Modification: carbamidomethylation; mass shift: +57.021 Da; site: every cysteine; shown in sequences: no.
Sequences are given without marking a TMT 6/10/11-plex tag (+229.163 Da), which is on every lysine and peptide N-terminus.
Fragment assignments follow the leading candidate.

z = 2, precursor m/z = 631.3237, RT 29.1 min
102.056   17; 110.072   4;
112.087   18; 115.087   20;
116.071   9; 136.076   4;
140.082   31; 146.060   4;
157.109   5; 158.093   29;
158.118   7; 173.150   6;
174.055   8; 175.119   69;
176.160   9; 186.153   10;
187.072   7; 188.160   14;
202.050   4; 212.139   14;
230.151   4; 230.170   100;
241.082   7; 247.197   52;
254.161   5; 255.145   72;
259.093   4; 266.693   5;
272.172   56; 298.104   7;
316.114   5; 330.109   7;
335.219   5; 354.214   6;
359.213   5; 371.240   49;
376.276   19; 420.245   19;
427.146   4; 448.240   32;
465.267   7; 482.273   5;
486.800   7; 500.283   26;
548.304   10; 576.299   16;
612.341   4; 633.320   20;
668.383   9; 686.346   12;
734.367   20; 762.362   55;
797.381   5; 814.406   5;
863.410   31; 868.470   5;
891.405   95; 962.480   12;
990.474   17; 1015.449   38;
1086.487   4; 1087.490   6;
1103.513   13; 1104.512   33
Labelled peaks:
175.12,y1 +R
272.17,y2 +P
371.24,y3 +V
500.28,y4 +E
686.35,y6 +GE
814.41,y7 +Q
448.24,b1 +W[+31.9898]
576.30,b2 +Q
633.32,b3 +G
762.36,b4 +E
891.41,b5 +E
990.47,b6 +V
157.11,y1-18
158.09,y1-17
254.16,y2-18
255.15,y2-17
354.21,y3-17
482.27,y4-18
797.38,y7-17
420.25,a1
548.30,a2
734.37,a4
863.41,a5
962.48,a6
187.07,int GE
241.08,int EE-18
259.09,int EE
298.10,int GEE-18
316.11,int GEE
102.06,imm E
112.09,imm R-17
230.17,tag ion
Candidate sequences: {"W[+31.9898]QGEEVPR": "90%"}
Modifications: dioxidation on W1 | Monoisotopic mass: 1260.6302 Da | Precursor mass error: +2.1 ppm | Backbone bonds with an ion: 7 of 7 | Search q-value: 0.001 | Protein match: LIM domain and actin-binding protein 1 (Lima1, Q9ERG0) | Position in protein: 652-659 | Taxon: Mus musculus | Precursor neutral mass: 1260.633 Da

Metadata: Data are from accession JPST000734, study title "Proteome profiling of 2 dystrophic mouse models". In terms of species, the sample is from Mus musculus. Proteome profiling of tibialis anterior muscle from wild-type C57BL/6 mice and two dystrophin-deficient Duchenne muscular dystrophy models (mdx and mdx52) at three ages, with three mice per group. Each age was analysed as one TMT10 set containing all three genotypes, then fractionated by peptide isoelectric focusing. Conditions of this sample: strain: C57BL/6 background; material: tibialis anterior muscle; health: mixed: healthy and Duchenne muscular dystrophy models; time: 16 weeks of age; multiplexed genotypes: wild type, mdx, mdx52 (3 mice each); fraction: IEF fraction 47. The proteins were cleaved with trypsin. Run on Q Exactive, fragmented with HCD.